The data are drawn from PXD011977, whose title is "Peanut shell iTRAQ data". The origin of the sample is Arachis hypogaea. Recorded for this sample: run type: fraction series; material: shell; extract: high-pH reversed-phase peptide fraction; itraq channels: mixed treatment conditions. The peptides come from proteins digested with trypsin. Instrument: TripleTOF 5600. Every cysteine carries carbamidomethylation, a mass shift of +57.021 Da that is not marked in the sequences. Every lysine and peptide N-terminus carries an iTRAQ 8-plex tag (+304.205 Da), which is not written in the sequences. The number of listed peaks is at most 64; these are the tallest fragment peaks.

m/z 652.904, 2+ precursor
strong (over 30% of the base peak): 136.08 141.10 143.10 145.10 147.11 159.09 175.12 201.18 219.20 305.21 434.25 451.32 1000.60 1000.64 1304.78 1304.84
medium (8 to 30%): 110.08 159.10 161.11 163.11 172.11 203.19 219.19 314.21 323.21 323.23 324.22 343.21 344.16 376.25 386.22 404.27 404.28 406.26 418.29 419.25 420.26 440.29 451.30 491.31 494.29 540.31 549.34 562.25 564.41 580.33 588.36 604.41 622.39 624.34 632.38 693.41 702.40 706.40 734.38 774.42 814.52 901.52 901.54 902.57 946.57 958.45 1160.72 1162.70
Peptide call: VSILAGTLAR, highly likely, 90%
Theoretical neutral mass: 1303.8130 Da; Share of listed intensity explained: 14%; Order taken from the database: L4-T7, L8-A9
Identified fragments: y_1 = 175.12, tag ion = 305.21, b_1 = 404.28, b_2 = 491.31, y_9 = 901.54, b_3 = 604.41, y_8 = 814.52, b_7 = 946.57